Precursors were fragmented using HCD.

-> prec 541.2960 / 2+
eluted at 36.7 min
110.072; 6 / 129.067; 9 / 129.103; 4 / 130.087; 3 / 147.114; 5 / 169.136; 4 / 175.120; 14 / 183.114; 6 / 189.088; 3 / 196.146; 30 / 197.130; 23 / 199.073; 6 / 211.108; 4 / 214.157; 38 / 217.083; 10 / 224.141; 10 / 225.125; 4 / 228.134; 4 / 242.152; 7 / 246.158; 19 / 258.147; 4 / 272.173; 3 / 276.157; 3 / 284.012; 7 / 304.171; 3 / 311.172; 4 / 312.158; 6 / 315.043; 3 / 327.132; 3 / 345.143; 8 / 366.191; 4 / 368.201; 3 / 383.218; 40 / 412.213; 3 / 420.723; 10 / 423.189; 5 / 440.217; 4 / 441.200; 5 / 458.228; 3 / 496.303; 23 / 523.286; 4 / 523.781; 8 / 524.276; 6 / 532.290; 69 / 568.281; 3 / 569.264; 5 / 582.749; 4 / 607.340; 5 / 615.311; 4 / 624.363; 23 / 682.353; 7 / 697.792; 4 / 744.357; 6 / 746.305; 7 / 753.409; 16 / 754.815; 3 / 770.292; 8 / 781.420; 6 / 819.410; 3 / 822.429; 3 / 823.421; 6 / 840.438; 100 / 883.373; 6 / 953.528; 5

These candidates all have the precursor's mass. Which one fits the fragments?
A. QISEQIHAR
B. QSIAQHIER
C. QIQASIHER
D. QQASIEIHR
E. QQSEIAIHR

A fits best. Tally of matched b and y ions: 11 for A, 4 for B, 5 for C, 2 for D and 3 for E.

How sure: near certain, 99%
Peak assignments: y1+ (175.12); y2+ (246.16); y3+ (383.22); y4+ (496.30); y5+ (624.36); y6+ (753.41); y7+ (840.44); y7++ (420.72); y8+ (953.53); b2+ (242.15); b4+ (458.23); y3-NH3+ (366.19); y5-NH3+ (607.34); y5-NH3++ (304.17); y6-H2O++ (368.20); y7-H2O+ (822.43); y7-NH3++ (412.21); b2-H2O+ (224.14); b2-NH3+ (225.13); b3-H2O+ (311.17); b3-NH3+ (312.16); b4-H2O+ (440.22); b4-NH3+ (441.20); b5-H2O+ (568.28); b5-NH3+ (569.26); b7-NH3+ (819.41); a2+ (214.16); precursor-H2O++ (532.29); internal SE-CO (189.09); internal SE-H2O (199.07); internal SE (217.08); internal SEQ-H2O (327.13); internal SEQ (345.14); Imm-H (110.07)